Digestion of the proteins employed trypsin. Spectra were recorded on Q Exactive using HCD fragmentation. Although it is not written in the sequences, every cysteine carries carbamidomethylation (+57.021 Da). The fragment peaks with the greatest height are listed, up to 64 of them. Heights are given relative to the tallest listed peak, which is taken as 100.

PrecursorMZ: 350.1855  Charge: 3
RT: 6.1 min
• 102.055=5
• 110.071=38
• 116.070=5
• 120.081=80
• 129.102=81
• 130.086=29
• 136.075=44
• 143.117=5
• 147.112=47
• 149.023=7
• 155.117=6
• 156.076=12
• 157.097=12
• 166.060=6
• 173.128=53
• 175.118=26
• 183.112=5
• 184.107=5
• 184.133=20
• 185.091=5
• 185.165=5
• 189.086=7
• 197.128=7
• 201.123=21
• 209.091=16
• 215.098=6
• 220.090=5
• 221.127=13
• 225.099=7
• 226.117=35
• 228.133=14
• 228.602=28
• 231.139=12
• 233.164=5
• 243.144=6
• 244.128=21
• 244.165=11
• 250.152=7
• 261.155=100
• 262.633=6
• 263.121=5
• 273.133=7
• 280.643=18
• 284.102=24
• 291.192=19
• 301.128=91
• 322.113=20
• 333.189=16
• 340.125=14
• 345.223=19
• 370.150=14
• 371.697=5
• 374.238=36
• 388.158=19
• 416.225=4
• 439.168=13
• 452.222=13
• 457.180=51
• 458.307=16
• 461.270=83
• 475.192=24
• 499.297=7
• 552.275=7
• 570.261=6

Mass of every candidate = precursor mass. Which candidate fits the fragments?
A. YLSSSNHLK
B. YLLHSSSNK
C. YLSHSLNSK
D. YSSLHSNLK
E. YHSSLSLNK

E, YHSSLSLNK. In terms of matched b and y ions, the counts are 1 for A, 2 for B, 3 for C, 4 for D and 8 for E.

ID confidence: secure, 99%
Fragment annotation: y2 261.16, b2 301.13, y4 461.27, y1-H2O 129.10, internal SL-CO 173.13, b4-H2O 457.18, y1 147.11, imm Y 136.08, imm H 110.07, y3 374.24, y1-NH3 130.09, b4 475.19, y2-NH3 244.13, internal SL 201.12, b3 388.16, internal LN 228.13, b3-H2O 370.15, y4++ 231.14, a2 273.13, internal HS 225.10, b5-H2O 570.26, y2-H2O 243.14, internal SL-H2O 183.11